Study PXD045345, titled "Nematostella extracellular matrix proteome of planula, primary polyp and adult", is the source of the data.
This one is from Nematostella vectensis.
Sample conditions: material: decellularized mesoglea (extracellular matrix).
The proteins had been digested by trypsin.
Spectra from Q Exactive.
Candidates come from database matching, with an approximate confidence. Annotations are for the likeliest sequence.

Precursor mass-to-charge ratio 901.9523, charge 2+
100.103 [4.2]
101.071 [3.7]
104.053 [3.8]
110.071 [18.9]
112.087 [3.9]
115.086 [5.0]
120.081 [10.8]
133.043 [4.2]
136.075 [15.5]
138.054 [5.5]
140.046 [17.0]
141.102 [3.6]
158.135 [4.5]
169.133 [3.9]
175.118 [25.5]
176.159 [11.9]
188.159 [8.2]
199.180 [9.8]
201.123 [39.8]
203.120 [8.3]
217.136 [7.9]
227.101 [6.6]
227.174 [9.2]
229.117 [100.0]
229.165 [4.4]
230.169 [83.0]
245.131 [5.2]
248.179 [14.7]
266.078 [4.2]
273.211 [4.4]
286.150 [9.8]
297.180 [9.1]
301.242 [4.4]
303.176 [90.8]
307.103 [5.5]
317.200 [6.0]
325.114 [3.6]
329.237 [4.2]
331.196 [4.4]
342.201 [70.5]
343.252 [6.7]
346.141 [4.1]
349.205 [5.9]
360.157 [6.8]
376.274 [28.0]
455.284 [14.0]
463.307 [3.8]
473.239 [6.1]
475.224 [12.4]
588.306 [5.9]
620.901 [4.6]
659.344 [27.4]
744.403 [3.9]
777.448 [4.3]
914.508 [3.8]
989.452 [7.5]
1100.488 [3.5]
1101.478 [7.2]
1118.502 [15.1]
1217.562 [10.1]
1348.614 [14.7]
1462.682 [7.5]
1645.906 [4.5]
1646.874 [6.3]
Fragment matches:
- 175.118: y1
- 303.176: y2
- 475.224: y4
- 588.306: y5
- 659.344: y6
- 989.452: y9
- 1118.502: y10
- 1217.562: y11
- 1348.614: y12
- 229.117: b2
- 342.201: b3
- 455.284: b4
- 286.150: y2-NH3
- 1100.488: y10-H2O
- 1101.478: y10-NH3
- 201.123: a2
- 199.180: internal LL-CO
- 217.136: internal IM-CO
- 227.174: internal LL
- 245.131: internal IM
- 360.157: internal MVE
- 473.239: internal IMVE
- 101.071: immonium Q
- 104.053: immonium M
- 112.087: immonium R-NH3
Interpretation: DLLIMVENTDAIGDQR
Probability correct: 99%
Modifications: none
Theoretical neutral mass: 1801.8880 Da
Precursor mass error: +1.1 ppm
Matched intensity: 59%
Bonds covered: 11 of 15
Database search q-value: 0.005
Residues the ladder does not order: D1-L2, N8-D10, G13-D14